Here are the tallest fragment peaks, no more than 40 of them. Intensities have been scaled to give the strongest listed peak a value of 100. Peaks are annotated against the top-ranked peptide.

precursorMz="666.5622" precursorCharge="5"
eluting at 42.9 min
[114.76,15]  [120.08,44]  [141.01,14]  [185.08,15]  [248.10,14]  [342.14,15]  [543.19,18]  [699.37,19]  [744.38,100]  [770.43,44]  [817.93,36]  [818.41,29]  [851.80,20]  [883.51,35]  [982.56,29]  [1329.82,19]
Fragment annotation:
mz,ion
744.38,y13++
817.93,y14++ +F
699.37,b6
770.43,b7 +A
883.51,b8 +I
982.56,b9 +V
120.08,imm. F
Peptide candidates:
* SLRDNIAIVLQETQLFPMSVHDNIAYGKR (confidence 60%)
Precursor neutral mass: 3327.775 Da

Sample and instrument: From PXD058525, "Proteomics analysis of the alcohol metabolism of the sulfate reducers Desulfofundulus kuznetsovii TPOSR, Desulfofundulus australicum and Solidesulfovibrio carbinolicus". Sample details: material: cells; genotype: wild type; treatment: electron donor: ethanol; dose: 20 mM; medium: sulfate basal medium with cobalt and vitamin B12; time: mid-exponential phase. The enzyme used for digestion was trypsin. How were the spectra acquired? On Orbitrap Exploris 480, using HCD.